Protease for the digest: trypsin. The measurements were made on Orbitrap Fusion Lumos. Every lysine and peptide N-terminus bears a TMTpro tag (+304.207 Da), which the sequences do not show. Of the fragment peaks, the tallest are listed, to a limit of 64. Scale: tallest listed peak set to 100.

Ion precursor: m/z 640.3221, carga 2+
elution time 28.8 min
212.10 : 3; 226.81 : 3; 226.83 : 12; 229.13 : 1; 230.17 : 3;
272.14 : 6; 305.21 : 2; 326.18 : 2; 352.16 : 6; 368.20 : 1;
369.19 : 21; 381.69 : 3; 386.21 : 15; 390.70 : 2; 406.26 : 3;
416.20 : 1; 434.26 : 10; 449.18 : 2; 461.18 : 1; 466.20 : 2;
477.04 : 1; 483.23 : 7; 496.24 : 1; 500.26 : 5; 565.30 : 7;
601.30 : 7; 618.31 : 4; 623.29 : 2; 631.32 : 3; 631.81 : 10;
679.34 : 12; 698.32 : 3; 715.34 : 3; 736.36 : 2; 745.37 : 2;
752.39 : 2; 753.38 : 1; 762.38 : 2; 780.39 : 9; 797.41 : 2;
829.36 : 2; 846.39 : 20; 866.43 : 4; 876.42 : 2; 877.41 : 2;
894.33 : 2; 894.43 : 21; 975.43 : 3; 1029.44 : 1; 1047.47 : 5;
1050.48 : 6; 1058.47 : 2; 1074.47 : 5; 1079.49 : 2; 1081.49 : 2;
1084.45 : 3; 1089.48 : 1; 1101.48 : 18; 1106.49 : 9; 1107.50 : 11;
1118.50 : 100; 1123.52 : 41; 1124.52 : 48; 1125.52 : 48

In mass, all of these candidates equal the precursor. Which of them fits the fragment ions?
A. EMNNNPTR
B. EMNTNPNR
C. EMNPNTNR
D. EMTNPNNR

B, namely EMNTNPNR.

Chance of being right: 0.99
Fragment ions: 369.19 -> y3-17 | 894.43 -> b5 | 846.39 -> y7 | 386.21 -> y3 | 679.34 -> b3 | 631.81 -> p-17(2+) | 434.26 -> b1 | 780.39 -> b4 | 483.23 -> y4-17 | 601.30 -> y5 | 565.30 -> b2 | 272.14 -> y2-17 | 500.26 -> y4 | 866.43 -> a5 | 631.32 -> p-18(2+) | 406.26 -> a1 | 715.34 -> y6 | 698.32 -> y6-17 | 877.41 -> b5-17 | 762.38 -> b4-18 | 305.21 -> intact tag | 829.36 -> y7-17 | 752.39 -> a4 | 876.42 -> b5-18 | 368.20 -> y3-18 | 461.18 -> int(MNTN)